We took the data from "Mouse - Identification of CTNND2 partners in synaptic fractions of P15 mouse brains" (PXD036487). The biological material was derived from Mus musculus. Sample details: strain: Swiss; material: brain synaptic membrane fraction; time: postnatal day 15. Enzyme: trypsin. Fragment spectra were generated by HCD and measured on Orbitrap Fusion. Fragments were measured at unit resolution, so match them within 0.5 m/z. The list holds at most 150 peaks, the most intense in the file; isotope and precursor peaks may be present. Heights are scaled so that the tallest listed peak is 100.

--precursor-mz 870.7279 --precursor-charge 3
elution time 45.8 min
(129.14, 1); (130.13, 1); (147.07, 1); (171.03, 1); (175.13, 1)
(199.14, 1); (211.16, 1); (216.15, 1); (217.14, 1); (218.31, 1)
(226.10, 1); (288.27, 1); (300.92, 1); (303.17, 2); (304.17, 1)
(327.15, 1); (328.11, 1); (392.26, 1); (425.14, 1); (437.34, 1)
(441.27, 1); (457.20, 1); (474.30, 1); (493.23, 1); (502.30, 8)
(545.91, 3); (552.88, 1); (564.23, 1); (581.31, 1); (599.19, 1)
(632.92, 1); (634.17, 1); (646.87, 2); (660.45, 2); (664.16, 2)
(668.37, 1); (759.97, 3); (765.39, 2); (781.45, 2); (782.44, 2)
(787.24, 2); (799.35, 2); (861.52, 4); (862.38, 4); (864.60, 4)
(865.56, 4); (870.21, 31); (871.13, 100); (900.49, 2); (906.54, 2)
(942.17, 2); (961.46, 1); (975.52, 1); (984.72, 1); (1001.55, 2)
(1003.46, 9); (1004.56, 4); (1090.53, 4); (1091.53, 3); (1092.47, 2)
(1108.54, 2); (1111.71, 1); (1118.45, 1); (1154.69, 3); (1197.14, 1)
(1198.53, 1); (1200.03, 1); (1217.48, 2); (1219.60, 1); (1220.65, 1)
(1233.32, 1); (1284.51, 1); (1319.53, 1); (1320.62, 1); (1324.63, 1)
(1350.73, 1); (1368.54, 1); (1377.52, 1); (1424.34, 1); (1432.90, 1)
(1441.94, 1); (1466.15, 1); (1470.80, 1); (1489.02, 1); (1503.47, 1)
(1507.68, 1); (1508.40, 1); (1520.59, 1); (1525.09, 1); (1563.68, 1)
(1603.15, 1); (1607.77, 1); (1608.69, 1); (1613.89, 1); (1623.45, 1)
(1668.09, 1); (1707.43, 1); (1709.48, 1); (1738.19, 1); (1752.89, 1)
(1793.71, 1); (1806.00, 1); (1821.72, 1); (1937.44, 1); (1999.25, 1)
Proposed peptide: QSPQSASLTFGEGTESPGGQSCQQAK, confident
Bond coverage: 17 of 25
Source protein: FERM, ARHGEF and pleckstrin domain-containing protein 1 (Farp1, F8VPU2)
Order not shown by the fragments: Q1-S2, P3-Q4, S5-A6, S7-L8, P17-G18, G19-Q20, S21-C22
Annotated peaks: 129.14 [y1-H2O] | 147.07 [y1] | 199.14 [b2-NH3] | 216.15 [b2] | 425.14 [y8++] | 441.27 [b4] | 457.20 [y4-NH3] | 474.30 [y4] | 502.30 [y10++] | 545.91 [y11++] | 552.88 [b11++] | 581.31 [b6-H2O] | 599.19 [b6] | 664.16 [y6] | 668.37 [b7-H2O] | 781.45 [b8-H2O] | 799.35 [b8] | 864.60 [precursor-H2O+++] | 900.49 [b9] | 1003.46 [y10] | 1004.56 [y10 isotope] | 1090.53 [y11] | 1091.53 [y11 isotope] | 1197.14 [b24++] | 1198.53 [y24++] | 1219.60 [y12] | 1220.65 [y12 isotope] | 1320.62 [y13] | 1377.52 [y14] | 1520.59 [b15] | 1563.68 [y16] | 1607.77 [b16]